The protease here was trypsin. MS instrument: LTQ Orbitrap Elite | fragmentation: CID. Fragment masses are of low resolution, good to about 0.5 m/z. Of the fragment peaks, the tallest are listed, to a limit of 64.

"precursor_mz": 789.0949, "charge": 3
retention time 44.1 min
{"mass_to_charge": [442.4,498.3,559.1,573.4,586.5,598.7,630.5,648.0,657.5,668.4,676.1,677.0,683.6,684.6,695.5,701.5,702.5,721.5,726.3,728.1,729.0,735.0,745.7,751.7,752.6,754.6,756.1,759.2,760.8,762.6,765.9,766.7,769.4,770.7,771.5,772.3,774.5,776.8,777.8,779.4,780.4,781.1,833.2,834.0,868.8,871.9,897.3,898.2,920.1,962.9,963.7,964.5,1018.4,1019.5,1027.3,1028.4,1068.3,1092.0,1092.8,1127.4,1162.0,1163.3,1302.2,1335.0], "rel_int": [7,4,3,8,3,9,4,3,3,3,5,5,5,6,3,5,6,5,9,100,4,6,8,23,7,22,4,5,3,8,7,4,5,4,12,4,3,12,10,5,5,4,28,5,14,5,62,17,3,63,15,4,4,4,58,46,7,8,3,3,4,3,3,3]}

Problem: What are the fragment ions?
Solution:
b4: 442.4
b5: 573.4
y17+++ or y10++: 598.7
b6: 630.5
y11++: 648.0
b7: 701.5
y13++: 726.3
y20+++: 728.1
y21-H2O+++: 745.7
y21+++: 751.7
y14++: 776.8
y15++: 833.2
y16++: 868.8
y17++: 897.3
y18++: 962.9
y19++: 1027.3

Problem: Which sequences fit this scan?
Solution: IAKEMGALTVGVVTRPFSFEGR - 99%

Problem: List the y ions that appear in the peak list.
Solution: y11, y13, y14, y15, y16, y17, y18, y19, y20 and y21.

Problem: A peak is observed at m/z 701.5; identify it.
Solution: The m/z 701.5 peak is b7, meaning the first 7 residues (IAKEMGA), charge 1+.

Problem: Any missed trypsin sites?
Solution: The missed-cleavage count is 1, with no cut after K3.

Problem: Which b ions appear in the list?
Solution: b4, b5, b6 and b7.